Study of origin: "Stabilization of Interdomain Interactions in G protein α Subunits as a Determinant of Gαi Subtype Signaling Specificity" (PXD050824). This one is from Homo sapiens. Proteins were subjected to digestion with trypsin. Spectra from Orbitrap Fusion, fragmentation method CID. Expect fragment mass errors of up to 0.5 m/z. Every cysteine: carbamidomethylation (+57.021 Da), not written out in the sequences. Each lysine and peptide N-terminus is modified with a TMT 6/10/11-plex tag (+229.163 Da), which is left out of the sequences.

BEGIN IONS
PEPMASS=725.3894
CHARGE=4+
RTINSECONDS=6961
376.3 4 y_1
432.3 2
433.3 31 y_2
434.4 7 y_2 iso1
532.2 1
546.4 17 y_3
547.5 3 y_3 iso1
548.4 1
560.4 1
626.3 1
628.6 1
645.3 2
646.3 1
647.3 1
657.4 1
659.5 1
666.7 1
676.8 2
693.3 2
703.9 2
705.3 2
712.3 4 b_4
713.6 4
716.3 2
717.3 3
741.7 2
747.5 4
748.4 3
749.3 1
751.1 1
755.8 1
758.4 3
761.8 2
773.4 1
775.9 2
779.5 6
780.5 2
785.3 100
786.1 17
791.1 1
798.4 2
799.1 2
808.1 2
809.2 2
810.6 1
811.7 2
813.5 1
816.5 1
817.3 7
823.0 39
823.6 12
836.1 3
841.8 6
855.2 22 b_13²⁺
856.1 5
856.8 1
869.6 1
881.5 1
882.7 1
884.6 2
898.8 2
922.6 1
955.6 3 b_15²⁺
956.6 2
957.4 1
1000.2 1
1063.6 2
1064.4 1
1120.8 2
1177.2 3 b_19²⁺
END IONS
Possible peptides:
1) EQPQLTSTCHIAISNSENLLGK (0.90)
Modifications: only the fixed ones | Backbone bonds with an ion: 6 of 21 | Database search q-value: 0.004 | Protein match: Proliferation marker protein Ki-67 (MKI67, P46013) | Protein positions: 765-786 | Order not shown by the fragments: E1-Q4, L5-I13, S14-N15, S16-L19